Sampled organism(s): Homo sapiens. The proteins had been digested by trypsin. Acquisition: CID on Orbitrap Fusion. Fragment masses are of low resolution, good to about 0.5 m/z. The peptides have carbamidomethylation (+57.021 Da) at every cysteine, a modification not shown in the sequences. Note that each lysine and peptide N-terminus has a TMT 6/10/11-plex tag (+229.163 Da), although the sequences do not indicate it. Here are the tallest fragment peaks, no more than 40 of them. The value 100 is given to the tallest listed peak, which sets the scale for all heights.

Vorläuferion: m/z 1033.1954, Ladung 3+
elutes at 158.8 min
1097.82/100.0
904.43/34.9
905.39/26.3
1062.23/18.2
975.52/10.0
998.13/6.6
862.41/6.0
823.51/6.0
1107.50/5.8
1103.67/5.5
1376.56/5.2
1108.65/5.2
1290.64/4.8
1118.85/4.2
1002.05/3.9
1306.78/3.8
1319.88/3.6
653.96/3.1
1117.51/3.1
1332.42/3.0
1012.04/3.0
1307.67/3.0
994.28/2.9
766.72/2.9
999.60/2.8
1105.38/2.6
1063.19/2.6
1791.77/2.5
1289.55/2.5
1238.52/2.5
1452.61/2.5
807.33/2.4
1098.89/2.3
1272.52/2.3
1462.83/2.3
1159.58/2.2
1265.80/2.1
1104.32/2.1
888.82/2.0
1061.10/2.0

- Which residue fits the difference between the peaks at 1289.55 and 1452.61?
  A residue mass of 163.06, that of tyrosine (Y), matches the observed gap of 163.06.

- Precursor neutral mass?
  A neutral mass of 3096.564 Da follows from (m/z − 1.00728) × 3.

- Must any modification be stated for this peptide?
  No modifications to list.

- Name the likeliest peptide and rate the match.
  {"HVPEAVPEAFPELYWQAPPSYLGDR": "99%"}

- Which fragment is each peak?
  b10^2 653.96, y7 807.33, b13^2 823.51, b6 862.41, y8 904.43, y9 975.52, b15^2 998.13, b16^2 1062.23, b17^2 1097.82, y10 1103.67, y19^2 1118.85, b9 1159.58, y11 1289.55, b10 1306.78, b10 13C 1307.67, b21^2 1319.88, b22^2 1376.56, y12 1452.61, y15 1791.77

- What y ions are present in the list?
  y7, y8, y9, y10, y11, y12, y15 and y19.

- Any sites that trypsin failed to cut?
  No, none.

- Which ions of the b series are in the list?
  b6, b9, b10, b13, b15, b16, b17, b21 and b22.

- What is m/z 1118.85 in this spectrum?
  m/z 1118.85 = y19^2; the last 19 residues (PEAFPELYWQAPPSYLGDR), charge 2+.